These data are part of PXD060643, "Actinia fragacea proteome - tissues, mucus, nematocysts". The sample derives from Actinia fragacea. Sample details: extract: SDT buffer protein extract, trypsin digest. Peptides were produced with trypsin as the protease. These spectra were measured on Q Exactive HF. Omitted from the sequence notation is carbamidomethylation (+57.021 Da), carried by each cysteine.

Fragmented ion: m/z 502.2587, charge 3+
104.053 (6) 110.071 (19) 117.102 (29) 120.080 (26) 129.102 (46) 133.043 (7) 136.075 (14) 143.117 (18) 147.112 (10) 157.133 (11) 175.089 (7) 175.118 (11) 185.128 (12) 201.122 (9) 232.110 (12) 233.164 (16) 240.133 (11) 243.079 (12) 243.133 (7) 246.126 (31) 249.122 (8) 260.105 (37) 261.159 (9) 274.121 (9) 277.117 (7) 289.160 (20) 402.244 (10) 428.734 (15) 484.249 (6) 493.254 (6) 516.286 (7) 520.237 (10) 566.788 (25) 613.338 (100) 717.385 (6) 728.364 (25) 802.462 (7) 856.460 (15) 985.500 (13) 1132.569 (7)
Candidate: VCIFEKDPNLGGR, probability 99%
Elemental formula: C65H105N19O20S
Calculated monoisotopic mass: 1503.7504 Da
Share of listed intensity explained: 66%
Cleavages seen: 10 of 12
Protein match: Amine oxidase (LOC116296883, A0A6P8HWT9)
Observed mass: 1503.754 Da
Peak assignments:
104.053 (6) [none] 110.071 (19) [none] 117.102 (29) [none] 120.080 (26) [immonium F] 129.102 (46) [none] 133.043 (7) [immonium C(cam)] 136.075 (14) [none] 143.117 (18) [none] 147.112 (10) [none] 157.133 (11) [none] 175.089 (7) [none] 175.118 (11) [y1] 185.128 (12) [none] 201.122 (9) [none] 232.110 (12) [a2] 233.164 (16) [int. IF-CO] 240.133 (11) [none] 243.079 (12) [none] 243.133 (7) [none] 246.126 (31) [int. CI-CO] 249.122 (8) [int. FE-CO] 260.105 (37) [b2] 261.159 (9) [int. IF] 274.121 (9) [int. CI] 277.117 (7) [int. FE] 289.160 (20) [y3] 402.244 (10) [y4] 428.734 (15) [y8^2+] 484.249 (6) [y9-H2O^2+] 493.254 (6) [y9^2+] 516.286 (7) [y5] 520.237 (10) [int. FEKD] 566.788 (25) [y10^2+] 613.338 (100) [y6] 717.385 (6) [none] 728.364 (25) [y7] 802.462 (7) [none] 856.460 (15) [y8] 985.500 (13) [y9] 1132.569 (7) [y10]